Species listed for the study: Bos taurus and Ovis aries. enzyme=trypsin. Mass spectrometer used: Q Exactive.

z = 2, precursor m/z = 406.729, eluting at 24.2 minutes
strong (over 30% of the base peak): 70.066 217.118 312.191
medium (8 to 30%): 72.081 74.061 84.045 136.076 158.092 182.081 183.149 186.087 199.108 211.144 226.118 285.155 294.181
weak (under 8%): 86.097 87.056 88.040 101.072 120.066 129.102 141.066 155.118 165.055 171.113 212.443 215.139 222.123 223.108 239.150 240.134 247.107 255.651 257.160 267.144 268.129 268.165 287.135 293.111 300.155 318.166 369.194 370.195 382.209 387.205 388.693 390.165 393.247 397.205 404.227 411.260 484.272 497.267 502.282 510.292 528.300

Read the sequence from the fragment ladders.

Converting the precursor at m/z 406.729 (2+) to neutral mass gives 811.443 Da.

y series, C-terminal end first, starting from the mass of water plus a proton (19.018):
y1 120.066: +101.048 = T
y2 217.118: +97.052 = P
y3 318.166: +101.048 = T
y5 528.300: +210.134 = a gap, perhaps L/I + P
Final y -> MH+: 284.15 = a gap, perhaps Q + R

The b ions, taken from the N-terminus, build up from a proton (1.007):
b2 186.087: +185.080 = a gap, perhaps A + N, or G + Q
b3 285.155: +99.068 = V
b4 382.209: +97.054 = P

Across the two ladders, b 382.209 to the complement of y 318.166: 113.08 = L/I

Combined: [185.080]VPLTPT. These steps give only the mass of each gap. Any L could be I.

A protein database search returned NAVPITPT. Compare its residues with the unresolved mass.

NA accounts for the 185.080 gap (calc. 185.080).
Total: 811.444 Da calculated, 811.443 Da from the precursor.

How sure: 99%
Ions assigned:
mz,ion
120.066,y1
217.118,y2
318.166,y3
528.300,y5
186.087,b2
285.155,b3
382.209,b4
199.108,y2-H2O
300.155,y3-H2O
510.292,y5-H2O
267.144,b3-H2O
268.129,b3-NH3
87.056,a1
158.092,a2
257.160,a3
171.113,int. AV
183.149,int. PI-CO
211.144,int. PI
215.139,int. IT
268.165,int. AVP
294.181,int. PIT-H2O
312.191,int. PIT
411.260,int. VPIT
70.066,immonium P
72.081,immonium V
74.061,immonium T
86.097,immonium L/I